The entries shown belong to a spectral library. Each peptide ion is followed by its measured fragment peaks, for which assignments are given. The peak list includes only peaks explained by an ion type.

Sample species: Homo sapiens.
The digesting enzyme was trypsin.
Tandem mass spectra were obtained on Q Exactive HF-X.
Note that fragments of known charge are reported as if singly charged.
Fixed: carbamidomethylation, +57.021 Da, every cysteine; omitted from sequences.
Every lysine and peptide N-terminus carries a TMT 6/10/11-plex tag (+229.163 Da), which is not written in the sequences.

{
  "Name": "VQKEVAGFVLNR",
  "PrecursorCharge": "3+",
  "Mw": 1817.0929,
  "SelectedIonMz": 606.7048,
  "ions": [[101.07, 0.078, "Imm-Q"], [102.05, 0.098, "Imm-E"], [112.09, 0.071, "Imm-R-NH3"], [120.08, 0.429, "Imm-F"], [158.09, 0.091, "y1-NH3+"], [175.12, 0.502, "y1+"], [230.17, 1.000, "cleaved tag"], [272.14, 0.113, "y2-NH3+"], [301.24, 0.145, "a1+"], [329.24, 0.182, "b1+"], [457.30, 0.071, "b2+"], [705.40, 0.101, "y6+"], [776.44, 0.167, "y7+"], [915.60, 0.171, "a4+"], [943.60, 0.325, "b4+"], [1004.55, 0.084, "y9+"], [1014.67, 0.096, "a5+"], [1042.67, 0.165, "b5+"], [1113.70, 0.166, "b6+"], [1170.73, 0.621, "b7+"], [1289.80, 0.339, "a8+"], [1317.79, 0.654, "b8+"], [1388.87, 0.069, "a9+"], [1416.86, 0.259, "b9+"], [1489.87, 0.215, "y11+"], [1529.95, 0.067, "b10+"]]
}
Confidence: 0.99

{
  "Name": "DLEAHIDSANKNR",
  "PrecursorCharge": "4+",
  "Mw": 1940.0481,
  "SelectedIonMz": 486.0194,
  "ions": [[102.05, 0.058, "Imm-E"], [110.07, 1.000, "Imm-H"], [112.09, 0.062, "Imm-R-NH3"], [158.09, 0.062, "y1-NH3+"], [175.12, 0.286, "y1+"], [181.11, 0.035, "internal AH-CO"], [209.10, 0.070, "internal AH"], [223.16, 0.071, "internal HI-CO"], [230.17, 0.267, "cleaved tag"], [251.15, 0.034, "internal HI"], [272.14, 0.028, "y2-NH3+"], [345.20, 0.146, "b1+"], [430.29, 0.044, "a2+"], [451.25, 0.045, "y6-NH3++"], [458.28, 0.234, "b2+"], [559.33, 0.124, "a3+"], [630.37, 0.244, "a4+"], [658.36, 0.591, "b4+"], [767.42, 0.120, "a5+"], [795.42, 0.126, "b5+"], [918.53, 0.462, "y6+"], [1016.53, 0.058, "y7-NH3+"], [1023.53, 0.046, "b7+"], [1033.56, 0.571, "y7+"], [1146.64, 0.533, "y8+"], [1283.70, 0.173, "y9+"], [1354.74, 0.032, "y10+"]]
}
Confidence: 0.99

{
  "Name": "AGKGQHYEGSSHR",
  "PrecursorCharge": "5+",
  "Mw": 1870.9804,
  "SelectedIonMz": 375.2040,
  "ions": [[102.05, 0.033, "Imm-E"], [110.07, 0.946, "Imm-H"], [112.09, 0.039, "Imm-R-NH3"], [136.08, 1.000, "Imm-Y"], [156.59, 0.101, "y2++"], [158.09, 0.048, "y1-NH3+"], [175.12, 0.304, "y1+"], [191.10, 0.033, "y3-H2O++"], [200.11, 0.040, "y3++"], [230.17, 0.288, "cleaved tag"], [265.12, 0.096, "internal YE-CO"], [273.13, 0.030, "internal HY-CO"], [293.11, 0.038, "internal YE"], [295.15, 0.031, "y2-NH3+"], [301.13, 0.032, "internal HY"], [301.21, 0.048, "b1+"], [312.18, 0.173, "y2+"], [381.20, 0.034, "y3-H2O+"], [399.21, 0.125, "y3+"], [486.24, 0.044, "y4+"], [543.26, 0.199, "y5+"], [654.29, 0.154, "y6-H2O+"], [672.30, 0.136, "y6+"], [687.49, 0.047, "a3+"], [715.49, 0.097, "b3+"], [744.51, 0.042, "a4+"], [772.51, 0.182, "b4+"], [872.57, 0.418, "a5+"], [900.57, 0.697, "b5+"], [1009.63, 0.217, "a6+"], [1020.60, 0.062, "b6-NH3+"], [1037.63, 0.354, "b6+"], [1329.73, 0.045, "b8+"], [1386.75, 0.044, "b9+"]]
}
Confidence: 0.99

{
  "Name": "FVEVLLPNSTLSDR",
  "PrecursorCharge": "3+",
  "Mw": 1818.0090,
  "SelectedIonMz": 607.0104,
  "ions": [[102.05, 0.059, "Imm-E"], [112.09, 0.036, "Imm-R-NH3"], [120.08, 0.354, "Imm-F"], [158.09, 0.062, "y1-NH3+"], [173.13, 0.037, "internal LS-CO"], [175.12, 0.398, "y1+"], [184.11, 0.043, "internal PN-CO"], [201.12, 0.039, "internal LS"], [212.10, 0.171, "internal PN"], [230.17, 0.633, "cleaved tag"], [299.13, 0.046, "internal PNS"], [377.18, 0.061, "y3+"], [377.24, 0.128, "b1+"], [436.71, 0.046, "y8-NH3++"], [445.22, 0.080, "y8++"], [448.31, 0.035, "a2+"], [476.31, 0.118, "b2+"], [490.26, 0.080, "y4+"], [577.36, 0.045, "a3+"], [591.31, 0.064, "y5+"], [605.35, 0.830, "b3+"], [676.42, 0.097, "a4+"], [678.34, 0.218, "y6+"], [704.42, 1.000, "b4+"], [789.51, 0.035, "a5+"], [792.38, 0.209, "y7+"], [817.50, 0.469, "b5+"], [871.43, 0.050, "y8-H2O+"], [872.41, 0.083, "y8-NH3+"], [889.44, 0.688, "y8+"], [930.59, 0.060, "b6+"]]
}
Confidence: 0.99